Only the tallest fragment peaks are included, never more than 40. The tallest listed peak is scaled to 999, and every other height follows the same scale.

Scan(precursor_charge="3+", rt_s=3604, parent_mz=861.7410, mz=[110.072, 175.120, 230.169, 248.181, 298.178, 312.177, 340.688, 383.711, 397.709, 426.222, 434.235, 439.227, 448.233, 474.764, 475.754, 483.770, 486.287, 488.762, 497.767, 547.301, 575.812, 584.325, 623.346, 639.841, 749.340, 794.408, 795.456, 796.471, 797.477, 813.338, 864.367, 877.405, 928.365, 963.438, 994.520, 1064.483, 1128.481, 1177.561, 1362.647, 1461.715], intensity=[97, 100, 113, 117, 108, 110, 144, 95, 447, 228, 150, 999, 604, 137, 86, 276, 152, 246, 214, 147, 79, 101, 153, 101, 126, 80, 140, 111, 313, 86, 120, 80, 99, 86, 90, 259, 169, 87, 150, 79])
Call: [TMT6plex]-QQHGNTVVGQITVDM[Oxidation]M[Oxidation]YGGMR [tentative, 50%]; alternatively [TMT6plex]-QQHGNTVVGQITVDM[Oxidation]MYGGM[Oxidation]R [speculative, 25%]; alternatively [TMT6plex]-QQHGNTVVGQITVDMM[Oxidation]YGGM[Oxidation]R [speculative, 25%]
Too few site-determining ions to place the modification firmly.
Organism: Equus caballus
Ion assignments (best match): 175.120 -> y1 +R, 486.287 -> b2 +[TMT6plex]-QQ, 623.346 -> b3 +H, 312.177 -> b3^2, 340.688 -> b4^2 +G, 794.408 -> b5 +N, 397.709 -> b5^2, 448.233 -> b6^2 +T, 994.520 -> b7 +V, 497.767 -> b7^2, 547.301 -> b8^2 +V, 575.812 -> b9^2 +G, 639.841 -> b10^2 +Q, 813.338 -> y7-CH4SO, 928.365 -> y8-CH4SO, 1128.481 -> y10-CH4SO, 439.227 -> b6-H2O^2, 488.762 -> b7-H2O^2, 110.072 -> H immonium, 230.169 -> tag ion

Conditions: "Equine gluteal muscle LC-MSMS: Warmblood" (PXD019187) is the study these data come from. Species of origin: Equus caballus. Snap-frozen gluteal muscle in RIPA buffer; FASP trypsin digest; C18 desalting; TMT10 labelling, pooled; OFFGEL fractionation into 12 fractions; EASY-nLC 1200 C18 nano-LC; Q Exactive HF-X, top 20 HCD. Recorded for this sample: strain: Warmblood; material: gluteus medius muscle; mixed groups: myofibrillar myopathy and control horses in one TMT10 set; extract: RIPA buffer protein extract, tryptic peptides. The digestion used trypsin.